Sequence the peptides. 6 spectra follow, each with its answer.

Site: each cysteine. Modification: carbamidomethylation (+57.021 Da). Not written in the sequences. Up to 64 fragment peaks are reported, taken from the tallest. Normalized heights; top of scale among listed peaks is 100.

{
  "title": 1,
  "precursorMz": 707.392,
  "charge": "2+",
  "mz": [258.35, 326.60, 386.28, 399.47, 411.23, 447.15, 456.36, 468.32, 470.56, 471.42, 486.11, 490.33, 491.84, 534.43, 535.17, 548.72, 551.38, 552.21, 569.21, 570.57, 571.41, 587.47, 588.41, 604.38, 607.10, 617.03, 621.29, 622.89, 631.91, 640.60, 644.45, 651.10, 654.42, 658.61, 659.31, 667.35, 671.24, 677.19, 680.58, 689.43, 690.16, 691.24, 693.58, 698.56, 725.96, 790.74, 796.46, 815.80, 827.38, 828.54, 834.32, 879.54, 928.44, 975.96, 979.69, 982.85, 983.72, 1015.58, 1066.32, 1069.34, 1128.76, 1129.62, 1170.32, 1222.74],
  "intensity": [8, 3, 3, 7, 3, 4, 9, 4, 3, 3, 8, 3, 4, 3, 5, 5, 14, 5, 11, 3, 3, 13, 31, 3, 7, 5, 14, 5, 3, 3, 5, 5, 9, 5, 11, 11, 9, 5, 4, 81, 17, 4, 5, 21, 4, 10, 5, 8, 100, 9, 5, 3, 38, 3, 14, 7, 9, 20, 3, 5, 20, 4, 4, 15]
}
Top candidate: DGILSTPAASNVIR (0.99)
Modifications: none
Molecular formula: C60H104N18O21
Monoisotopic mass: 1412.7623 Da
Intensity explained: 47%
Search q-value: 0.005
Order not shown by the fragments: D1-G2, P7-A8, S10-R14
Labelled peaks:
827.38 → y8
928.44 → y9
588.41 → y5
698.56 → p-H2O(2+)
1128.76 → y11
1015.58 → y10
1222.74 → b13-NH3
621.29 → y12(2+)
587.47 → b6
659.31 → y6
569.21 → b6-H2O
828.54 → y8 M+1
486.11 → b5
1129.62 → y11 M+1
468.32 → b5-H2O

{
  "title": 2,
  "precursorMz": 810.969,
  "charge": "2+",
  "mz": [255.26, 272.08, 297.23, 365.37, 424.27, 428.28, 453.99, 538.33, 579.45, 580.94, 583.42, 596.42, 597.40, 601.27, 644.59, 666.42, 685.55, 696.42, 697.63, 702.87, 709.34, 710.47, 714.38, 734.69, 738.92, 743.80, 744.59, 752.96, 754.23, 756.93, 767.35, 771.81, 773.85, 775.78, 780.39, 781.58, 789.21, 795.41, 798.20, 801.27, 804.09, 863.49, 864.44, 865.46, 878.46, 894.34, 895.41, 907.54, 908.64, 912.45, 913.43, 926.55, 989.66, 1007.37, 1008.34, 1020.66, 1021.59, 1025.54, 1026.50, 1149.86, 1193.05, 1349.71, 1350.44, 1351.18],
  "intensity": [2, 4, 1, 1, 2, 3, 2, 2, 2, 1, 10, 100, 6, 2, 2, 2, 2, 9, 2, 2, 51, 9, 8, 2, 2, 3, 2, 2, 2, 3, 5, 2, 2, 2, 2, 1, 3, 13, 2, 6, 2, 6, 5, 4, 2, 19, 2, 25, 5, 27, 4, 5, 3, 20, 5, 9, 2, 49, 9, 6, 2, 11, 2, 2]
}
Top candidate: TLEGAEIVVIPAGVPR (0.90)
Modifications: none
Molecular formula: C73H125N19O22
Monoisotopic mass: 1619.9247 Da
Intensity explained: 72%
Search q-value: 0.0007
Order not shown by the fragments: T1-E6, P11-A12, G13-V14, P15-R16
Labelled peaks:
596.42 → y6
709.34 → y7
1025.54 → b10
912.45 → b9
907.54 → y9
894.34 → b9-H2O
795.41 → b8-H2O
1349.71 → b14
1020.66 → y10
1026.50 → b10 M+1
696.42 → b7-H2O
710.47 → y7 M+1
714.38 → b7
597.40 → y6 M+1
908.64 → y9 M+1
913.43 → b9 M+1
272.08 → y2
428.28 → y4
895.41 → b9-H2O M+1
1021.59 → y10 M+1
601.27 → b6

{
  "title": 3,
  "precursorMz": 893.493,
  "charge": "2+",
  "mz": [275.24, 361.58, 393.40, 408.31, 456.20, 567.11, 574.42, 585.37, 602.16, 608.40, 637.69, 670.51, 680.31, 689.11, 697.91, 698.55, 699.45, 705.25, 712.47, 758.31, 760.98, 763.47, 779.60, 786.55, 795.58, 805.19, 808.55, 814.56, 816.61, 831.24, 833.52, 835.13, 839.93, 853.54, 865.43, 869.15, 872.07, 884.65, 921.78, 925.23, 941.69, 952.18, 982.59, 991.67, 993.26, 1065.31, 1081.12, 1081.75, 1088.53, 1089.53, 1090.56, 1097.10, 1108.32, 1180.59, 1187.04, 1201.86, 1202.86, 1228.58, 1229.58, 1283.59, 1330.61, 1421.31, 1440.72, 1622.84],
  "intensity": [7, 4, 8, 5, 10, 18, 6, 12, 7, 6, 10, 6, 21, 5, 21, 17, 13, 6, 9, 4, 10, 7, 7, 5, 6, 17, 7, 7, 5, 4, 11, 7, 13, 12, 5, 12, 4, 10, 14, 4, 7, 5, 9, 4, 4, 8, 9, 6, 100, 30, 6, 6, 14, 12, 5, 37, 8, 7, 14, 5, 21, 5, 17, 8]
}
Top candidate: GDLGIEIPASQVFLAQK (0.99)
Modifications: none
Molecular formula: C81H132N20O25
Monoisotopic mass: 1784.9672 Da
Intensity explained: 52%
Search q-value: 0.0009
Order not shown by the fragments: G1-I5, A9-S10, F13-L14, Q16-K17
Labelled peaks:
1088.53 → y10
1201.86 → y11
1089.53 → y10 M+1
680.31 → b7-H2O
1330.61 → y12
567.11 → b6-H2O
1440.72 → b14
698.55 → b7
1180.59 → b12
585.37 → b6
833.52 → y7
884.65 → p-H2O(2+)
456.20 → b5
1622.84 → b16-NH3
1202.86 → y11 M+1
275.24 → y2
795.58 → b8
1081.75 → b11
705.25 → y6
670.51 → a7
991.67 → y9

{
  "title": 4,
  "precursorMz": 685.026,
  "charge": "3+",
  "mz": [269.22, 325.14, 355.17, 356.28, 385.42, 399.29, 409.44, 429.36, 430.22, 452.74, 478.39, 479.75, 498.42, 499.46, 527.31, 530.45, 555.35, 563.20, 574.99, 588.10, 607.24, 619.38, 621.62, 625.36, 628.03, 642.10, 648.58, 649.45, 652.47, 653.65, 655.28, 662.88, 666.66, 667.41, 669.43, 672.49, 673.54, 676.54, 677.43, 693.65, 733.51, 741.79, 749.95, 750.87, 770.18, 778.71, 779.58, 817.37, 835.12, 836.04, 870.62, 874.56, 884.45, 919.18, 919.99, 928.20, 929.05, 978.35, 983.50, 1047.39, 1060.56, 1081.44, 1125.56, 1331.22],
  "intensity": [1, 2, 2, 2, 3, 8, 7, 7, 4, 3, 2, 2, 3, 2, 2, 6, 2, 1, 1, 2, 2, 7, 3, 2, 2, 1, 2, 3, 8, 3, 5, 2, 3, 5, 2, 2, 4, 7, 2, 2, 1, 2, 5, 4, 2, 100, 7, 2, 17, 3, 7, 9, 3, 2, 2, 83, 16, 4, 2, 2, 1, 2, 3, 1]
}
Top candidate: VVDALGNPIDGKGPIESSER (0.99)
Modifications: none
Molecular formula: C87H145N25O32
Monoisotopic mass: 2052.0487 Da
Intensity explained: 63%
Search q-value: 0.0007
Order not shown by the fragments: P8-D10, G11-K12, I15-R20
Labelled peaks:
778.71 → y15(2+)
928.20 → y18(2+)
835.12 → y16(2+)
874.56 → y8
652.47 → b7-NH3 or y19(3+)
870.62 → y17(2+)
409.44 → y7(2+)
530.45 → y10(2+)
749.95 → y14(2+)
667.41 → b14(2+)
498.42 → b5
385.42 → b4
817.37 → y7
669.43 → b7
555.35 → b6

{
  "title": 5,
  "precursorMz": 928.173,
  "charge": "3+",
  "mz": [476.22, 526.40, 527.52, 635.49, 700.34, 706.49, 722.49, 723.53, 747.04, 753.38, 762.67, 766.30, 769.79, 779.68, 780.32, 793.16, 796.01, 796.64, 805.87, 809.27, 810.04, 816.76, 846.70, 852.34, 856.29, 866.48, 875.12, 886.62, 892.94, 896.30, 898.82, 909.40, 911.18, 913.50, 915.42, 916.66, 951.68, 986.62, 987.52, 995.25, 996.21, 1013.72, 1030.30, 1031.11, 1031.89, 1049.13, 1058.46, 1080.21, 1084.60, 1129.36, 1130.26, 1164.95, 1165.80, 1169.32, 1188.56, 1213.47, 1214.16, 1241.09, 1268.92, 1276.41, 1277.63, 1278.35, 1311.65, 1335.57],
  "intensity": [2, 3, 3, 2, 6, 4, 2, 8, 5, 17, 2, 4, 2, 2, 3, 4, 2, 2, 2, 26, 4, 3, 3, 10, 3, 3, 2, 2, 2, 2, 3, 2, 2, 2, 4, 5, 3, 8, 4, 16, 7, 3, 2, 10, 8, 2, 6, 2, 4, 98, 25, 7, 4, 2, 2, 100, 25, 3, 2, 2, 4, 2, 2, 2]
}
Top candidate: LDEPAPVAPLAVEEVKEEAKPAPVAAAA (0.99)
Modifications: none
Molecular formula: C125H204N30O41
Monoisotopic mass: 2781.4800 Da
Intensity explained: 54%
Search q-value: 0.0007
Order not shown by the fragments: L1-D2, P4-A5, P6-V7, A8-E18, A19-A25
Labelled peaks:
1213.47 → y25(2+)
1129.36 → y23(2+)
809.27 → y25(3+)
753.38 → y23(3+)
1031.11 → y21(2+)
852.34 → y26(3+)
1277.63 → y26(2+)
866.48 → y10
526.40 → b5
1276.41 → b25(2+)

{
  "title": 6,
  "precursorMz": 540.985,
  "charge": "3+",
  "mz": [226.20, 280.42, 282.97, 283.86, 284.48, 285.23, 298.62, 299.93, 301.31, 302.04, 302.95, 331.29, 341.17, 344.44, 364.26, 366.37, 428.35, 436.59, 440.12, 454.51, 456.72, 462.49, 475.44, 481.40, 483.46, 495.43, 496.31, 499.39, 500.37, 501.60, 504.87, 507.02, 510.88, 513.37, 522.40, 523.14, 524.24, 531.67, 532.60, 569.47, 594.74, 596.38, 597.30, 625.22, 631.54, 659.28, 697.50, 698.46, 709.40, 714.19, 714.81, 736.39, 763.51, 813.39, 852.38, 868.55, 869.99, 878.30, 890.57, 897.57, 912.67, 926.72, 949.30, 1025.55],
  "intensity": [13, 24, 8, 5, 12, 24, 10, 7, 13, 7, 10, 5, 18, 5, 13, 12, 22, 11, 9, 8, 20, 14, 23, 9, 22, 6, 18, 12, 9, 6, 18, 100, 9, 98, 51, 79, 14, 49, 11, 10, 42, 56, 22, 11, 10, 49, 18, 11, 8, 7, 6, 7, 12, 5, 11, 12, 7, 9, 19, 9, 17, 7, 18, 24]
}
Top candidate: TLEGAEIVVIPAGVPR (0.90)
Modifications: none
Molecular formula: C73H125N19O22
Monoisotopic mass: 1619.9247 Da
Intensity explained: 26%
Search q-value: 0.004
Order not shown by the fragments: T1-E3, G4-E6, G13-R16
Labelled peaks:
513.37 → b10(2+)
596.38 → y6
1025.55 → b10
597.30 → y6 M+1
428.35 → y4
456.72 → b9(2+)
912.67 → b9
499.39 → y5
510.88 → y10(2+)
481.40 → y5-H2O
454.51 → y9(2+)
709.40 → y7
344.44 → b3
813.39 → b8

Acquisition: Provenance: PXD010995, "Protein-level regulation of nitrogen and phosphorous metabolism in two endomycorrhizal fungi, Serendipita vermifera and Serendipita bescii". Species: Serendipita vermifera MAFF 305830. Digestion was done with trypsin. Fragment masses are of low resolution, good to about 0.5 m/z.